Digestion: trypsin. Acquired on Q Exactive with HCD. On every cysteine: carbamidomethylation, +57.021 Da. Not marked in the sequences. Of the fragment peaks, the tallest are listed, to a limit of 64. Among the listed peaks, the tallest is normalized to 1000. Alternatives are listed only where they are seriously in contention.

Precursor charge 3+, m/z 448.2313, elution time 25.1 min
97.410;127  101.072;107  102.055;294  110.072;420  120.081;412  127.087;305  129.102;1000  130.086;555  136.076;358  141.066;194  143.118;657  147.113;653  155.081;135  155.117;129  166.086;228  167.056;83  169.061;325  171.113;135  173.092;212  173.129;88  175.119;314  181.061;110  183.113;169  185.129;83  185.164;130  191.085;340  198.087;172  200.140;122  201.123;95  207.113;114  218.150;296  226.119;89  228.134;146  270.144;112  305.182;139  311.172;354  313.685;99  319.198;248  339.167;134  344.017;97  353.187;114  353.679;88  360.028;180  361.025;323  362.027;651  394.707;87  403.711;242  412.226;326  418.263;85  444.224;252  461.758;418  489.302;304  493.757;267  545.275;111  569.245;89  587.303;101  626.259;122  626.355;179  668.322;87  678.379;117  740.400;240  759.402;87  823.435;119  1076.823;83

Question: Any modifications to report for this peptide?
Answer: Yes. Modification entry: oxidation on M6.

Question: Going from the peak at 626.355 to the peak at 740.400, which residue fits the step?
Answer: The gap is 114.045, which matches asparagine (N), residue mass 114.043.

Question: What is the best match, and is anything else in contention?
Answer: EGGLVM(ox)NHGITAK (0.99)

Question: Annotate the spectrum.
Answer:
102.055 a1
110.072 Imm-H
129.102 y1-18
130.086 y1-17
147.113 y1
169.061 b2-18
200.140 y2-18
201.123 y2-17
218.150 y2
228.134 internal-GGL
313.685 y6^2
319.198 y3
339.167 b4-18
412.226 y8-64^2
444.224 y8^2
461.758 y9-64^2
489.302 y5
493.757 y9^2
626.355 y6
740.400 y7

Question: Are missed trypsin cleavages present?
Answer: None were missed.

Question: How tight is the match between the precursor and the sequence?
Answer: The theoretical value, m/z 448.2310, yields a relative error of +0.7 ppm.

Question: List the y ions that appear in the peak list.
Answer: y1, y2, y3, y5, y6, y7, y8 and y9.